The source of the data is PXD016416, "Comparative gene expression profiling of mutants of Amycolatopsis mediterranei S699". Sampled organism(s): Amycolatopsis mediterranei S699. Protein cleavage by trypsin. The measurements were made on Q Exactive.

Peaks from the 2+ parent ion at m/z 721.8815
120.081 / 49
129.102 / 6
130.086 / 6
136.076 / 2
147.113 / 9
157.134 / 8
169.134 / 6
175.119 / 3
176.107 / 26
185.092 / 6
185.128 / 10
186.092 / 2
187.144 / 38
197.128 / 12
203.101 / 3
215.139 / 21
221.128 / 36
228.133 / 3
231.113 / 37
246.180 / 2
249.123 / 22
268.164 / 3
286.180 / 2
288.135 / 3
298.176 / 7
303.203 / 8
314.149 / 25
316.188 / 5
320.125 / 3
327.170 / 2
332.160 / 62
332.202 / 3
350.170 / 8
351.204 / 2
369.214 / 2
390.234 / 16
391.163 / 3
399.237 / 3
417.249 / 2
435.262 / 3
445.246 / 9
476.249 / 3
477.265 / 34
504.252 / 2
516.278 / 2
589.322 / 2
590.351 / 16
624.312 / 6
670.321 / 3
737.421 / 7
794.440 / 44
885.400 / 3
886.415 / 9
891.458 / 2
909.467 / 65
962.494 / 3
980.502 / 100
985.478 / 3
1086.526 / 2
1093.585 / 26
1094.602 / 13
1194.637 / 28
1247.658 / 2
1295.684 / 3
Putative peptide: FTTLADGFISSGVK
ID confidence: 99%
PTMs: none | Chemical formula: C66H103N15O21 | Calculated monoisotopic mass: 1441.7453 Da | Bond coverage: 13 of 13 | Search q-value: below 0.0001 | Protein match: Sugar ABC transporter periplasmic protein (RAM_13120, A0A9R0U7X1) | Organism: Amycolatopsis mediterranei | Precursor neutral mass: 1441.748 Da
Fragment annotation:
120.081 / 49 (imm. F)
129.102 / 6 (y1-H2O)
130.086 / 6 (y1-NH3)
136.076 / 2 (?)
147.113 / 9 (y1)
157.134 / 8 (int LA-CO)
169.134 / 6 (?)
175.119 / 3 (?)
176.107 / 26 (?)
185.092 / 6 (int TT-H2O)
185.128 / 10 (int LA)
186.092 / 2 (?)
187.144 / 38 (int TL-CO)
197.128 / 12 (int TL-H2O)
203.101 / 3 (int TT)
215.139 / 21 (int TL)
221.128 / 36 (a2)
228.133 / 3 (?)
231.113 / 37 (b2-H2O)
246.180 / 2 (y2)
249.123 / 22 (b2)
268.164 / 3 (?)
286.180 / 2 (?)
288.135 / 3 (?)
298.176 / 7 (int TTL-H2O)
303.203 / 8 (y3)
314.149 / 25 (?)
316.188 / 5 (int TTL)
320.125 / 3 (int DGF)
327.170 / 2 (?)
332.160 / 62 (b3-H2O)
332.202 / 3 (?)
350.170 / 8 (b3)
351.204 / 2 (?)
369.214 / 2 (y7++)
390.234 / 16 (y4)
391.163 / 3 (int ADGF)
399.237 / 3 (?)
417.249 / 2 (?)
435.262 / 3 (?)
445.246 / 9 (b4-H2O)
476.249 / 3 (?)
477.265 / 34 (y5)
504.252 / 2 (?)
516.278 / 2 (b5-H2O)
589.322 / 2 (?)
590.351 / 16 (y6)
624.312 / 6 (?)
670.321 / 3 (?)
737.421 / 7 (y7)
794.440 / 44 (y8)
885.400 / 3 (?)
886.415 / 9 (?)
891.458 / 2 (y9-H2O)
909.467 / 65 (y9)
962.494 / 3 (y10-H2O)
980.502 / 100 (y10)
985.478 / 3 (?)
1086.526 / 2 (?)
1093.585 / 26 (y11)
1094.602 / 13 (?)
1194.637 / 28 (y12)
1247.658 / 2 (?)
1295.684 / 3 (y13)